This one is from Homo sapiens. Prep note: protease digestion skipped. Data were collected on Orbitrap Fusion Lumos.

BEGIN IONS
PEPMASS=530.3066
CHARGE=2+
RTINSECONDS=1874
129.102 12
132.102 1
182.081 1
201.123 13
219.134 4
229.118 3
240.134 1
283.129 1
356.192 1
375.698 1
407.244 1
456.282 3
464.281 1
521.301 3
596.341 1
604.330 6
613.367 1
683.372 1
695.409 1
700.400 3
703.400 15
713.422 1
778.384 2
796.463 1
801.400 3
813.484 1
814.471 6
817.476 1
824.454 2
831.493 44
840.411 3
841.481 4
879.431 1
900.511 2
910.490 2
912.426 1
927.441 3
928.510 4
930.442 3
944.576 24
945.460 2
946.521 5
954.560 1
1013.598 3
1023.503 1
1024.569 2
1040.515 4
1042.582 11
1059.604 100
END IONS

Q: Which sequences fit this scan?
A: DIKVKEQSL
How sure: confident, 99%

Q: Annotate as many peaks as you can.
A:
y1+ 132.102
a2+ 201.123
y2+ 219.134
b2+ 229.118
y7-H2O++ 407.244
b4+ 456.282
y8-NH3++ 464.281
precursor-H2O++ 521.301
y5+ 604.330
b6-H2O+ 695.409
y6+ 703.400
b6+ 713.422
y7-H2O+ 813.484
y7-NH3+ 814.471
b7-NH3+ 824.454
y7+ 831.493
b7+ 841.481
a8+ 900.511
b8+ 928.510
y8+ 944.576
precursor+ 1059.604

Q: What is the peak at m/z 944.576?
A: Identity of m/z 944.576: y8+ - the last 8 residues (IKVKEQSL), charge 1+.

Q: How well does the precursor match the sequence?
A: The calculated m/z equals 530.3059; accordingly, the error equals +1.4 ppm.

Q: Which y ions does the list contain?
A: y1, y2, y5, y6, y7 and y8.